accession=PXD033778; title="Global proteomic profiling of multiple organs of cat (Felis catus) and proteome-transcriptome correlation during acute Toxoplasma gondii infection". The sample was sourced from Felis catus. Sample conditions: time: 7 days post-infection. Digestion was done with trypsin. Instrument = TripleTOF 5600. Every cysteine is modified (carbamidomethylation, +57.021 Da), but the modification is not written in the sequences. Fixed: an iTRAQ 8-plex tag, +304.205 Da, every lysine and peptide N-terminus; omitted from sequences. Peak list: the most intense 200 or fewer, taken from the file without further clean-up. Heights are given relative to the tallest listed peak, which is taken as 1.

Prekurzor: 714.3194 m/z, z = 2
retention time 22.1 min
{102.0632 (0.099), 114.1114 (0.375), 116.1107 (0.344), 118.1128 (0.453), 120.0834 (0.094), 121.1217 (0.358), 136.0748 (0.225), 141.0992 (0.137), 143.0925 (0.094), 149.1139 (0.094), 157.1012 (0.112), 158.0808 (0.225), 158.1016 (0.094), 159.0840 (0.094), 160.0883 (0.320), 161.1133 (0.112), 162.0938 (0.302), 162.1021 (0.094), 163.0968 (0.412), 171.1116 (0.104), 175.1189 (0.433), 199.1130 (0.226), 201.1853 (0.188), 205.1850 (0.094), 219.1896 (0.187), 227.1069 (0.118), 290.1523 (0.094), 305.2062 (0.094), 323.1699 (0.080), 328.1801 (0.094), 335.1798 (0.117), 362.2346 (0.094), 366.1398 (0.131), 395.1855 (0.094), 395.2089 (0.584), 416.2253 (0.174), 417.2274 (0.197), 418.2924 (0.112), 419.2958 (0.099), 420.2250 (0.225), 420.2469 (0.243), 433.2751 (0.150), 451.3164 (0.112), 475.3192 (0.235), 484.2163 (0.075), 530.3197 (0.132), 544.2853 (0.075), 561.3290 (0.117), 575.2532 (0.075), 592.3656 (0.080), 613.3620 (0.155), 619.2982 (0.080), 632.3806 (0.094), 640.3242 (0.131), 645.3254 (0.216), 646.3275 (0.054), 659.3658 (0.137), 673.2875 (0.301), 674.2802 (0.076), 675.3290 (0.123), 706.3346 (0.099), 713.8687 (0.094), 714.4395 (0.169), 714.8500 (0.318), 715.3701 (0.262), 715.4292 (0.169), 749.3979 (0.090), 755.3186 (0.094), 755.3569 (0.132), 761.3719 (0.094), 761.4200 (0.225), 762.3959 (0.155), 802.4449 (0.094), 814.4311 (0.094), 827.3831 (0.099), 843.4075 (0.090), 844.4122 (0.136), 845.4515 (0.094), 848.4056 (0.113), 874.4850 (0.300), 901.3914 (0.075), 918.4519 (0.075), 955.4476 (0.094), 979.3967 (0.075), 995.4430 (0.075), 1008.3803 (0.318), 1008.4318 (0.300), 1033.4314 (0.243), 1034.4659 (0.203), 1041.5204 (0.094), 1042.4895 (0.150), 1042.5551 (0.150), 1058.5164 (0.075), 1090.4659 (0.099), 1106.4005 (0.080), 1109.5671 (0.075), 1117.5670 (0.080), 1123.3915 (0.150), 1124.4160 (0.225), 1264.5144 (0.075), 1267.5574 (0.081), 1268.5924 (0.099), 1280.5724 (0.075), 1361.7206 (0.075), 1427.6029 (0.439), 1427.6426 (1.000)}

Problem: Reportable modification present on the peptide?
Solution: No reportable modification.

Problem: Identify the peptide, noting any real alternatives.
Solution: DGYDYDGYR
Assignment confidence: confident

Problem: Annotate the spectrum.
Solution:
| m/z | ion |
|---|---|
| 114.1114 | reporter |
| 116.1107 | reporter |
| 118.1128 | reporter |
| 121.1217 | reporter |
| 136.0748 | imm. Y |
| 175.1189 | y1 |
| 395.2089 | y3 |
| 420.2469 | b1 |
| 640.3242 | b3 |
| 673.2875 | y5 |
| 755.3569 | b4 |
| 1033.4314 | b6 |
| 1090.4659 | b7 |
| 1427.6426 | prec |

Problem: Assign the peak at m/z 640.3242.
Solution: m/z 640.3242 is due to b3, that is, the first 3 residues (DGY), charge 1+.

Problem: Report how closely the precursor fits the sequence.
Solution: A theoretical m/z of 714.3227 puts the error at -4.6 ppm.

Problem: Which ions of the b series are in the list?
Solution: b1, b3, b4, b6 and b7.